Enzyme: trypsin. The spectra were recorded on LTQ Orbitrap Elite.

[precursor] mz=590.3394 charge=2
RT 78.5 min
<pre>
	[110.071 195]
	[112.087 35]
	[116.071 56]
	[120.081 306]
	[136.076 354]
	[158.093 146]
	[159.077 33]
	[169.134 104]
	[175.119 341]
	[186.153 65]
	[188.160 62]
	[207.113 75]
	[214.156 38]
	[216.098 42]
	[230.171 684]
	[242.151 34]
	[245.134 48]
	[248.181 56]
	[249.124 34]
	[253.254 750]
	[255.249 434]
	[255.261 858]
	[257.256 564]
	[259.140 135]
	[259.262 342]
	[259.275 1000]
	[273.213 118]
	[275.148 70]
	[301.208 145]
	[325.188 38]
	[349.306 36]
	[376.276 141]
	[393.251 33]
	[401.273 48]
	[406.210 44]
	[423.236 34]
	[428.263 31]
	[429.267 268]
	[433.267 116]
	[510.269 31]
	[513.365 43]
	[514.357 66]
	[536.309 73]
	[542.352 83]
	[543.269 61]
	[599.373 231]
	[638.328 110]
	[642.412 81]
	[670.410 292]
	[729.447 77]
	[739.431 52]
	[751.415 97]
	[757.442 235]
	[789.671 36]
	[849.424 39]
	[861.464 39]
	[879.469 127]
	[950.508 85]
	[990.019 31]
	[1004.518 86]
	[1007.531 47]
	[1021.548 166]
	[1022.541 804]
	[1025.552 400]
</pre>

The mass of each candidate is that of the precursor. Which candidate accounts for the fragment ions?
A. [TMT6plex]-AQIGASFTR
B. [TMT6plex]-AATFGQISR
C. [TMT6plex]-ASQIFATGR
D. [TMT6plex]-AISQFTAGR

A.

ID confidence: very strong, 99%
Annotated peaks:
ion	m/z
immonium R-NH3	112.087
immonium F	120.081
y1-NH3	158.093
y1	175.119
int. GAS	216.098
intact tag	230.171
int. IGA	242.151
y2-NH3	259.140
a1	273.213
b1	301.208
a2	401.273
y3-NH3	406.210
y3	423.236
b2	429.267
y4	510.269
a3	514.357
b3	542.352
b4	599.373
y6	638.328
a5	642.412
b5	670.410
a6	729.447
b6-H2O	739.431
y7	751.415
b6	757.442
y8-H2O	861.464
y8	879.469